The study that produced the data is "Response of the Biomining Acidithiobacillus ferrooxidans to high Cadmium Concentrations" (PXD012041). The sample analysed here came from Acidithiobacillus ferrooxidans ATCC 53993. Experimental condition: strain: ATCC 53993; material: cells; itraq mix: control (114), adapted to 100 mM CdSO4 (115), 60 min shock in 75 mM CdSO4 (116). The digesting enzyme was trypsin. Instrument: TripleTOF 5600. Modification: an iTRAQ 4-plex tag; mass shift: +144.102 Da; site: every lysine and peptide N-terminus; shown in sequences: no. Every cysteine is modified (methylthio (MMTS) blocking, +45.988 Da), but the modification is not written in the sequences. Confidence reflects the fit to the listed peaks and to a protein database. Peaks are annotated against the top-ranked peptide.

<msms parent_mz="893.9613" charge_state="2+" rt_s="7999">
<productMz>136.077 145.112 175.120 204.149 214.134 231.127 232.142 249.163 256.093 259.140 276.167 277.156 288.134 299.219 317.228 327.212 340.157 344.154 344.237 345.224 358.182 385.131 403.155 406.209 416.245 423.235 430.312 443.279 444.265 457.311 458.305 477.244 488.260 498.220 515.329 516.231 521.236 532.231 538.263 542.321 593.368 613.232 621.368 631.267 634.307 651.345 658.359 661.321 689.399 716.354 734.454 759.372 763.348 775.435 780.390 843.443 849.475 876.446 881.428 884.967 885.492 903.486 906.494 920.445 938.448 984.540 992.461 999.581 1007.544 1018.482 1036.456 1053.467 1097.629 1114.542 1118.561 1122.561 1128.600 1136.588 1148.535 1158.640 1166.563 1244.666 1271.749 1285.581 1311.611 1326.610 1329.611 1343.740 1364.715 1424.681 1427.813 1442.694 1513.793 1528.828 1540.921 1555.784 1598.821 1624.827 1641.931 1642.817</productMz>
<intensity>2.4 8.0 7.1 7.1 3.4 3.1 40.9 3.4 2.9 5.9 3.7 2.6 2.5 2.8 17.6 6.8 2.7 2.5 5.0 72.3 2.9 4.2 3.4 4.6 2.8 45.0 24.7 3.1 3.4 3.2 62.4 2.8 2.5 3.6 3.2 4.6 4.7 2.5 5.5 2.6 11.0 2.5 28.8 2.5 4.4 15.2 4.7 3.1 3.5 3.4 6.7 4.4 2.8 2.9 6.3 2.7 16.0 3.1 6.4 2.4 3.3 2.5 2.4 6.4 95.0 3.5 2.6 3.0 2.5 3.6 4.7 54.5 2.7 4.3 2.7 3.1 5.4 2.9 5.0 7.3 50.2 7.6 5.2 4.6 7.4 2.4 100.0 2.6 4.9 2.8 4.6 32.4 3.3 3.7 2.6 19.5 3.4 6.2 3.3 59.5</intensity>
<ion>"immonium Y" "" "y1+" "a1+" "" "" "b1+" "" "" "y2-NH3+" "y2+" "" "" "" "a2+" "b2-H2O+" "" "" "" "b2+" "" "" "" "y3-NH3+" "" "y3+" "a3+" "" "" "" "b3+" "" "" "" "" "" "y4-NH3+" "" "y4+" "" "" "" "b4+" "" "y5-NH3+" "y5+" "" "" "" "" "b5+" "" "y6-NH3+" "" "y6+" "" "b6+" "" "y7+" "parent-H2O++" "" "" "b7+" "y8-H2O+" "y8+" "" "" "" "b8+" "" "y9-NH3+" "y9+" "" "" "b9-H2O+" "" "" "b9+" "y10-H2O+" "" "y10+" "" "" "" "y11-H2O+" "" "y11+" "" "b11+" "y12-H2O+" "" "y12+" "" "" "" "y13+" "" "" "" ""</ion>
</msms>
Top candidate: SLIYLDGTELDFTR - very strong
Elemental formula: C78[13C]3H127N18[15N]O26
Calculated monoisotopic mass: 1785.9271 Da
Error: -10.6 ppm
Share of listed intensity explained: 74%
Bonds covered: 13 of 13
Protein: Iron-binding protein IscA (iscA, A0A179BIY2)
Organism: Acidithiobacillus ferrooxidans
Order not fixed by the main ion series: none